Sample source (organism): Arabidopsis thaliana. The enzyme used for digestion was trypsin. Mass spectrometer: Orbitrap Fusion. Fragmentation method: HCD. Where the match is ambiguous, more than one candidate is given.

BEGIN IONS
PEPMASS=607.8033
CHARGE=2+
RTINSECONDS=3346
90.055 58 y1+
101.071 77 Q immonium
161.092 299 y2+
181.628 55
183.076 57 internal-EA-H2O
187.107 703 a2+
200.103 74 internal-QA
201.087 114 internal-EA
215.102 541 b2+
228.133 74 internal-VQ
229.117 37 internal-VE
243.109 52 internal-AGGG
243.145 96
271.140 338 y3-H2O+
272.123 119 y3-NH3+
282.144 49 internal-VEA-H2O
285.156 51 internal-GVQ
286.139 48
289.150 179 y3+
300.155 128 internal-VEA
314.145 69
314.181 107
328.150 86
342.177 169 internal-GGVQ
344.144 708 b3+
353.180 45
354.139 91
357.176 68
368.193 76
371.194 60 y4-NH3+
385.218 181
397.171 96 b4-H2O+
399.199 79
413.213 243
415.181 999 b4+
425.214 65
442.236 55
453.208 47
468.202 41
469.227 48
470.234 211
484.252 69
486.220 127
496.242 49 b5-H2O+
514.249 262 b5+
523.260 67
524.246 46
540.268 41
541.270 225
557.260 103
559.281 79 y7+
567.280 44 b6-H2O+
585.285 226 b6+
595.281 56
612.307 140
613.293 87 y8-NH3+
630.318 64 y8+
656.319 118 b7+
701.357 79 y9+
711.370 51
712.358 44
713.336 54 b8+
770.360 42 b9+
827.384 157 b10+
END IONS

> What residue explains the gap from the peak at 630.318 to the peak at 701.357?
The difference is 71.039, which corresponds to alanine (A), residue mass 71.037.

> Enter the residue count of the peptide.
It has 14 residues.

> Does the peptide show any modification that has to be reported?
No reportable modification.

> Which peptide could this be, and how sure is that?
DVEAVAAGGGVQAA
Conf.: firm
Not ruled out: none

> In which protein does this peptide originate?
Dihydrolipoyllysine-residue acetyltransferase component 5 of pyruvate dehydrogenase complex, chloroplastic (EMB3003, Q9C8P0), residues 216 to 229; it is shared, with other genes numbering 2.

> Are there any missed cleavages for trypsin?
Zero missed sites.

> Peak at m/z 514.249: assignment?
What appears at m/z 514.249 is b5+, namely the first 5 residues (DVEAV), charge 1+.

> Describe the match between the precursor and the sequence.
The error is -1.5 ppm, given a calculated m/z of 607.8042.